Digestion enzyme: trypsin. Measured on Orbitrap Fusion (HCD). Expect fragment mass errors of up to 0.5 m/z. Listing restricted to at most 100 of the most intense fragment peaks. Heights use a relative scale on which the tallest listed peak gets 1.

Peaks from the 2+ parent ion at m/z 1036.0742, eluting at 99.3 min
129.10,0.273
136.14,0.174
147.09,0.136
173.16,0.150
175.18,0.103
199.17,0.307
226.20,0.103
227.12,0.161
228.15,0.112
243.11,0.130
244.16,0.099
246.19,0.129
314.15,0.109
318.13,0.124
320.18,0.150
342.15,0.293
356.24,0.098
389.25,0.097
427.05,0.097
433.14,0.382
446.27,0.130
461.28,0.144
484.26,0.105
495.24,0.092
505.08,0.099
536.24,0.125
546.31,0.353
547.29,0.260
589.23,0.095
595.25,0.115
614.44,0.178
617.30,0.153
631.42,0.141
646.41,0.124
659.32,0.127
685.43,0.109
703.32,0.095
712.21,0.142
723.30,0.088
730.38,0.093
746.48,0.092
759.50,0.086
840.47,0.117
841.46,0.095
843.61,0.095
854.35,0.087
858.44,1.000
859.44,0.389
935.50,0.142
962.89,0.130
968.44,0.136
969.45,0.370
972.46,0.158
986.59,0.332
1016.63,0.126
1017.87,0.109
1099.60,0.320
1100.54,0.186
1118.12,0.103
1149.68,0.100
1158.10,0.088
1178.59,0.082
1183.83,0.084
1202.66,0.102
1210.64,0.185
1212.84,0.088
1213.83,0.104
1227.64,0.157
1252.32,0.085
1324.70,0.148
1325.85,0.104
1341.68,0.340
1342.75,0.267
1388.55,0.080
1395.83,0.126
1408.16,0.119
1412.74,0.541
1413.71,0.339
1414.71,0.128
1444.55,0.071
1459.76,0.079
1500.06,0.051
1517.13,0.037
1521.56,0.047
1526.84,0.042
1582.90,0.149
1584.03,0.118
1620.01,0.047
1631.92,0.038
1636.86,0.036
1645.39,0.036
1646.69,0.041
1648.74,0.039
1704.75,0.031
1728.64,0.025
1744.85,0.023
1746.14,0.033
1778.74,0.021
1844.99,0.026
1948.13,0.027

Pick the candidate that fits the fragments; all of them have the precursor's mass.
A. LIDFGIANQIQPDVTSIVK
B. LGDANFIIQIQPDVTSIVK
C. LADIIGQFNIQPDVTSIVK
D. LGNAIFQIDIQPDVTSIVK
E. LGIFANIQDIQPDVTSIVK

Result: A, LIDFGIANQIQPDVTSIVK. Series b and y, matched ions: 21 for A, 12 for B, 10 for C, 11 for D and 11 for E.

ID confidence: firm
Annotation: 858.44 is y8; 1412.74 is y13; 859.44 is y8 13C; 969.45 is y9-NH3; 546.31 is b5; 1341.68 is y12; 1413.71 is y13 13C; 986.59 is y9; 1099.60 is y10; 199.17 is a2; 342.15 is b3; 129.10 is y1-H2O; 1342.75 is y12 13C; 547.29 is y5; 1100.54 is y10 13C; 1210.64 is y11-NH3; 614.44 is y11^2+; 227.12 is b2; 972.46 is b9; 1227.64 is y11; 1582.90 is y15; 1324.70 is y12-NH3; 461.28 is a4; 631.42 is a6; 147.09 is y1; 446.27 is y4; 246.19 is y2; 659.32 is b6; 646.41 is y6; 1584.03 is y15 13C; 840.47 is y8-H2O; 314.15 is a3; 1325.85 is y12-NH3 13C; 730.38 is b7; 1844.99 is y17